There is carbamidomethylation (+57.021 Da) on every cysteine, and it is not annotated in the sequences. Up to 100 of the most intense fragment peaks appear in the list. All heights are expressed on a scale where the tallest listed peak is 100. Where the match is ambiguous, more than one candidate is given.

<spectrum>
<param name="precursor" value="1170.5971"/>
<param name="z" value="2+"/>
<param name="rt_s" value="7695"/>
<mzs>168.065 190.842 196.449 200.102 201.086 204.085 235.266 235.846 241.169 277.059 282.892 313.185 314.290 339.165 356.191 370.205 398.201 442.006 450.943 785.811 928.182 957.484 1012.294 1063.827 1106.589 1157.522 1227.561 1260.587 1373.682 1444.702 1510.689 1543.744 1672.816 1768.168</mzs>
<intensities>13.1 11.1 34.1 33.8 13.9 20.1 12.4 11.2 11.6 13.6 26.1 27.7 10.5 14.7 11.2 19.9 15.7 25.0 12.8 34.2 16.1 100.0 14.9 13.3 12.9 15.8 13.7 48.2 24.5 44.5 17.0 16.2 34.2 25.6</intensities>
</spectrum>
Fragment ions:
957.484	y8+
1260.587	y11+ +STD
1373.682	y12+ +L
1444.702	y13+ +A
1672.816	y15+ +EV
200.102	b2+ +AQ
313.185	b3+ +L
356.191	internal QQV
370.205	internal QLQ
Call: AQLQQVEVALSTDPENEDLLK
Confidence: probable
Modifications: none
Calculated mass: 2339.1856 Da
Precursor mass error: -2.6 ppm
Matched intensity: 45%
Source protein: Survival of motor neuron-related-splicing factor 30 (SMNDC1, A0A671UZZ2)
Position in protein: 14-34
Neutral mass: 2339.180 Da

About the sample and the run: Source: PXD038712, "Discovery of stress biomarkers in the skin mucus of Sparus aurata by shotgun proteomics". The sample was taken from Sparus aurata. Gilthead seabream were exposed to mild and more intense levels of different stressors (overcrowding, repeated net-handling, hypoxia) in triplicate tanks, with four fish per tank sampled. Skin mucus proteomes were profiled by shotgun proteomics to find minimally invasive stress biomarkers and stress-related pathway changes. Recorded for this sample: material: skin mucus; treatment: hypoxia. The proteins were cleaved with trypsin. The data come from Q Exactive.